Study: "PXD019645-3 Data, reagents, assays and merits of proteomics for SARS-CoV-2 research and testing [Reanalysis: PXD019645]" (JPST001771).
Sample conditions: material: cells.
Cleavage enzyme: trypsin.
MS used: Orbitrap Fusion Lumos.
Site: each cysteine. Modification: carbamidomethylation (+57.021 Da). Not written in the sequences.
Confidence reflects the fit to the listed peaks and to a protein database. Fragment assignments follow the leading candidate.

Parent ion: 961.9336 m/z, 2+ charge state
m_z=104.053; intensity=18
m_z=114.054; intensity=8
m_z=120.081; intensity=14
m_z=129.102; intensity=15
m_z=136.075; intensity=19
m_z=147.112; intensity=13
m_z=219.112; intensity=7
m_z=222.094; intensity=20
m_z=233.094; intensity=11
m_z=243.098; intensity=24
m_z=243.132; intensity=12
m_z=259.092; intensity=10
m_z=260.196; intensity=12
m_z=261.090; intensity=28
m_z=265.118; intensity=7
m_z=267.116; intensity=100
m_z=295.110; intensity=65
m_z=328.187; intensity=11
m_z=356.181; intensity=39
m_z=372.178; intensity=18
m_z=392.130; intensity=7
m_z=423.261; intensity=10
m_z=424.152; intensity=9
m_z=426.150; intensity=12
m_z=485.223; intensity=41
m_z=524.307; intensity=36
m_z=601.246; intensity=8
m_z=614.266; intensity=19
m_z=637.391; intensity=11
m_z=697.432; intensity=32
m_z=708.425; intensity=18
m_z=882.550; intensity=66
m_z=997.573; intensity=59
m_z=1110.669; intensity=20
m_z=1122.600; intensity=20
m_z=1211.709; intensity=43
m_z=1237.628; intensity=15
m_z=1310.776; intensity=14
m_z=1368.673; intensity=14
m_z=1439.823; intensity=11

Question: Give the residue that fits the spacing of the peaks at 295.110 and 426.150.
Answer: The gap comes to 131.040. The residue that fits is methionine (M), residue mass 131.040.

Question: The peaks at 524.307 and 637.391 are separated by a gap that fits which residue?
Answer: The residue matching the gap of 113.084 is leucine or isoleucine (L/I), residue mass 113.084.

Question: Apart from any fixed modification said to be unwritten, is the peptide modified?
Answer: None to report.

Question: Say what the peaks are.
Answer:
ion	m/z
y1+ +K	147.11
y2+ +I	260.20
y3+ +Y	423.26
y4+ +T	524.31
y5+ +I	637.39
y6+ +A	708.43
y10+	1122.60
y11+ +D	1237.63
y12+ +M	1368.67
b2+ +MY	295.11
b3+ +M	426.15
y1-H2O+	129.10
a2+	267.12
internal-MEM	392.13
internal-YME	424.15
Imm-M	104.05
Imm-Y	136.08

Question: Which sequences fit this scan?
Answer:
1. MYMEMDGDEIAITYIK: 0.99

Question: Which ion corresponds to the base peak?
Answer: m/z 267.116, ion a2+, the first 2 residues (MY), charge 1+, minus CO.

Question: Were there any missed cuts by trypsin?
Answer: It has none.

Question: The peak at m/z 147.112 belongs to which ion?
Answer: The annotation at m/z 147.112 is y1+, which stands for the last residue (K), charge 1+.

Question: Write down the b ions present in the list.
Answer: b2 and b3.